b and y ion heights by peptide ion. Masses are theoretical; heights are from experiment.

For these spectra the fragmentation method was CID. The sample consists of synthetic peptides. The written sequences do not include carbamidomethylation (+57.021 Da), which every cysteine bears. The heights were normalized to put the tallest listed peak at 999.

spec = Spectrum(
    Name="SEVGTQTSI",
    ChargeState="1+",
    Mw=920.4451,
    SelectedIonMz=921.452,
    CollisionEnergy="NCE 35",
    peak_list=[(316.150, 20, "b3+"), (320.182, 8, "y3+"), (373.172, 16, "b4+"), (448.240, 136, "y4+"), (474.219, 65, "b5+"), (549.288, 105, "y5+"), (602.278, 330, "b6+"), (606.309, 160, "y6+"), (703.326, 587, "b7+"), (705.378, 999, "y7+"), (790.358, 477, "b8+"), (834.420, 6, "y8+")]
)

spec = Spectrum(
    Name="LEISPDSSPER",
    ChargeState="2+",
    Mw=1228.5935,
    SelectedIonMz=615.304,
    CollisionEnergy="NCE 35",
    peak_list=[(175.119, 2, "y1+"), (243.134, 400, "b2+"), (288.143, 2, "y5++"), (304.162, 2, "y2+"), (356.218, 127, "b3+"), (394.183, 213, "y7++"), (401.214, 101, "y3+"), (437.699, 41, "y8++"), (443.250, 282, "b4+"), (488.246, 55, "y4+"), (494.241, 182, "y9++"), (540.303, 14, "b5+"), (558.762, 29, "y10++"), (575.278, 77, "y5+"), (655.330, 24, "b6+"), (690.305, 27, "y6+"), (742.362, 31, "b7+"), (787.358, 999, "y7+"), (829.394, 69, "b8+"), (874.390, 769, "y8+"), (926.447, 2, "b9+"), (987.474, 718, "y9+"), (1055.489, 18, "b10+"), (1116.517, 13, "y10+")]
)

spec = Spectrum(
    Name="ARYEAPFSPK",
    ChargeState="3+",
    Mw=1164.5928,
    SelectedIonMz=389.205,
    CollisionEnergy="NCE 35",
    peak_list=[(114.576, 1, "b2++"), (147.113, 5, "y1+"), (196.108, 1, "b3++"), (228.146, 18, "b2+"), (244.166, 5, "y2+"), (260.629, 23, "b4++"), (288.163, 999, "y5++"), (296.148, 547, "b5++"), (323.682, 41, "y6++"), (331.198, 32, "y3+"), (344.674, 99, "b6++"), (391.209, 1, "b3+"), (418.208, 17, "b7++"), (461.725, 6, "b8++"), (469.735, 9, "y8++"), (478.266, 68, "y4+"), (510.251, 4, "b9++"), (520.251, 62, "b4+"), (575.319, 446, "y5+"), (591.289, 377, "b5+"), (646.356, 16, "y6+"), (688.341, 1, "b6+"), (775.398, 1, "y7+"), (835.410, 1, "b7+")]
)

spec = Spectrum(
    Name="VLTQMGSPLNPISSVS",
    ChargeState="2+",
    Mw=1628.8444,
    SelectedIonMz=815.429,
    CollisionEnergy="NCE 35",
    peak_list=[(292.150, 42, "y3+"), (314.207, 110, "b3+"), (379.182, 286, "y4+"), (442.266, 150, "b4+"), (492.266, 27, "y5+"), (573.307, 551, "b5+"), (589.319, 999, "y6+"), (630.328, 81, "b6+"), (703.362, 589, "y7+"), (717.360, 239, "b7+"), (913.499, 34, "y9+"), (927.497, 419, "b9+"), (1041.540, 919, "b10+"), (1057.552, 272, "y11+"), (1138.593, 39, "b11+"), (1188.593, 186, "y12+"), (1251.677, 970, "b12+"), (1338.709, 350, "b13+"), (1417.699, 38, "y14+"), (1425.741, 95, "b14+"), (1524.809, 4, "b15+")]
)

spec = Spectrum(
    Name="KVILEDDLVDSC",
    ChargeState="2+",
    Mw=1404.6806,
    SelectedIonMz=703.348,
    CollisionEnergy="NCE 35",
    peak_list=[(228.171, 7, "b2+"), (266.081, 150, "y2+"), (341.255, 79, "b3+"), (349.708, 1, "b6++"), (381.107, 270, "y3+"), (407.221, 1, "b7++"), (454.339, 97, "b4+"), (480.176, 93, "y4+"), (513.297, 10, "b9++"), (570.811, 14, "b10++"), (583.381, 183, "b5+"), (593.260, 40, "y5+"), (614.327, 57, "b11++"), (698.408, 1, "b6+"), (708.287, 14, "y6+"), (813.435, 64, "b7+"), (823.314, 125, "y7+"), (926.519, 274, "b8+"), (952.356, 109, "y8+"), (1025.588, 999, "b9+"), (1065.440, 166, "y9+"), (1140.615, 360, "b10+"), (1178.525, 38, "y10+"), (1227.647, 288, "b11+"), (1277.593, 1, "y11+")]
)

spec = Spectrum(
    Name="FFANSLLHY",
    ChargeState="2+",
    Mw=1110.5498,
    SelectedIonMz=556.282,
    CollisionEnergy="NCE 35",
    peak_list=[(182.081, 21, "y1+"), (273.158, 5, "y4++"), (295.144, 417, "b2+"), (319.140, 88, "y2+"), (366.181, 102, "b3+"), (409.214, 7, "y7++"), (432.224, 93, "y3+"), (465.745, 97, "b8++"), (480.224, 41, "b4+"), (482.748, 37, "y8++"), (545.308, 83, "y4+"), (567.256, 13, "b5+"), (632.340, 126, "y5+"), (680.340, 19, "b6+"), (746.383, 220, "y6+"), (793.424, 13, "b7+"), (817.420, 999, "y7+"), (930.483, 61, "b8+"), (964.489, 51, "y8+")]
)

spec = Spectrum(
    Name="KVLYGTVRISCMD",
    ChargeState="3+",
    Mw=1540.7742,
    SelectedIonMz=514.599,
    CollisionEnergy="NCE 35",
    peak_list=[(171.131, 1, "b3++"), (228.171, 3, "b2+"), (265.085, 41, "y2+"), (281.173, 4, "b5++"), (331.697, 5, "b6++"), (341.255, 3, "b3+"), (381.231, 12, "b7++"), (391.170, 2, "y6++"), (425.116, 72, "y3+"), (440.704, 11, "y7++"), (459.282, 66, "b8++"), (491.228, 6, "y8++"), (559.340, 236, "b10++"), (601.271, 4, "y10++"), (625.232, 29, "y5+"), (639.355, 549, "b11++"), (657.813, 13, "y11++"), (662.387, 6, "b6+"), (704.876, 999, "b12++"), (707.347, 19, "y12++"), (761.456, 2, "b7+"), (781.333, 8, "y6+"), (880.402, 2, "y7+"), (917.557, 1, "b8+"), (981.449, 1, "y8+"), (1117.673, 1, "b10+"), (1201.534, 1, "y10+")]
)

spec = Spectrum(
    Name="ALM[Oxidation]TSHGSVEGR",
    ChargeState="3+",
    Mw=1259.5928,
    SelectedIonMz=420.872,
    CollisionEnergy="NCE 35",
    peak_list=[(175.119, 5, "y1+"), (181.095, 3, "y3++"), (185.128, 372, "b2+"), (230.629, 16, "y4++"), (232.140, 98, "y2+"), (274.145, 2, "y5++"), (302.656, 5, "y6++"), (329.155, 59, "b6++"), (332.164, 108, "b3+"), (357.666, 14, "b7++"), (361.183, 90, "y3+"), (371.186, 110, "y7++"), (401.182, 63, "b8++"), (414.702, 5, "y8++"), (433.212, 19, "b4+"), (450.716, 23, "b9++"), (460.251, 54, "y4+"), (465.225, 999, "y9++"), (515.237, 24, "b10++"), (543.748, 5, "b11++"), (547.283, 25, "y5+"), (595.285, 128, "y11++"), (604.305, 104, "y6+"), (657.302, 4, "b6+"), (714.324, 2, "b7+"), (741.364, 11, "y7+"), (801.356, 11, "b8+"), (828.396, 9, "y8+"), (900.424, 5, "b9+"), (929.444, 1, "y9+")]
)

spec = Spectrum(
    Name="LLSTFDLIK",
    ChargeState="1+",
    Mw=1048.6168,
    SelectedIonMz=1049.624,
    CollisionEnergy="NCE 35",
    peak_list=[(314.207, 26, "b3+"), (373.281, 173, "y3+"), (415.255, 23, "b4+"), (488.308, 179, "y4+"), (562.324, 52, "b5+"), (635.376, 98, "y5+"), (677.350, 797, "b6+"), (736.424, 352, "y6+"), (790.435, 999, "b7+"), (823.456, 727, "y7+"), (903.519, 394, "b8+"), (936.540, 154, "y8+")]
)

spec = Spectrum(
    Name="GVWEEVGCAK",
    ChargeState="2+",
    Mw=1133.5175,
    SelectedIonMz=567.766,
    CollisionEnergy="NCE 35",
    peak_list=[(218.150, 21, "y2+"), (332.160, 1, "y6++"), (343.176, 48, "b3+"), (378.181, 121, "y3+"), (396.681, 2, "y7++"), (435.202, 321, "y4+"), (472.219, 90, "b4+"), (489.721, 999, "y8++"), (534.270, 160, "y5+"), (539.255, 18, "y9++"), (601.262, 89, "b5+"), (663.313, 175, "y6+"), (700.330, 202, "b6+"), (757.352, 90, "b7+"), (792.356, 151, "y7+"), (917.382, 39, "b8+"), (978.435, 87, "y8+"), (988.419, 41, "b9+")]
)